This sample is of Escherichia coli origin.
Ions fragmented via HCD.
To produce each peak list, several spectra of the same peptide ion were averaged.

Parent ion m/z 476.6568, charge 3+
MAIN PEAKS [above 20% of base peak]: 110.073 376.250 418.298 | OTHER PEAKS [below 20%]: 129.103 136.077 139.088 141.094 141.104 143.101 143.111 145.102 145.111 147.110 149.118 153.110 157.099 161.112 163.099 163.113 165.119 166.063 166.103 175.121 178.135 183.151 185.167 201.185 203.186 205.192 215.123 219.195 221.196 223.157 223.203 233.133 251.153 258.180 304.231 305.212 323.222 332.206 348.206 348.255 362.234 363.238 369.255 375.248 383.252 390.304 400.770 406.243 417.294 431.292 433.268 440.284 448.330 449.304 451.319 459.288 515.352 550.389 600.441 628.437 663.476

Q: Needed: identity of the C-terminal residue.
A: It is lysine (K).

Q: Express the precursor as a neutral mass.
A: Multiplying (m/z − 1.00728) by 3 gives a neutral mass of 1426.949 Da.

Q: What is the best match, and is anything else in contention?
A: (+304.21)-LPIHIVK(+304.21)
Confidence in the match: near certain, 99%

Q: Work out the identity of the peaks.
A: 110.073 [immonium H], 223.157 [int. IH-CO], 251.153 [int. IH], 305.212 [tag ion], 348.206 [int. PIH], 383.252 [b4^2+], 390.304 [a1], 400.770 [y4^2+], 418.298 [b1], 451.319 [y1], 515.352 [b2], 550.389 [y2], 600.441 [a3], 628.437 [b3], 663.476 [y3]

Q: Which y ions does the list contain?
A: y1, y2, y3 and y4.